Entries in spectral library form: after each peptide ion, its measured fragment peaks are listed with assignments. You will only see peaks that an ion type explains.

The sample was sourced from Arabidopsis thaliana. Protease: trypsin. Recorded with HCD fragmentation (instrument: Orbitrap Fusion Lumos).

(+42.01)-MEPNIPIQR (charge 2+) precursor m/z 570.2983
146.064	14	a1
174.059	13	b1
175.120	13	y1
325.189	19	internal-PNI
513.317	100	y4
626.399	11	y5
740.448	11	y6
837.500	35	y7
Estimated confidence: very strong, 99%

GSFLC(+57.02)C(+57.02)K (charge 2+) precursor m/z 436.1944
117.066	14	a2
120.080	100	Imm-F
129.102	50	y1-H2O
130.086	21	y1-NH3
145.061	9	b2
147.112	23	y1
274.119	15	b3-H2O
307.143	34	y2
467.173	53	y3
580.258	34	y4
Estimated confidence: very strong, 99%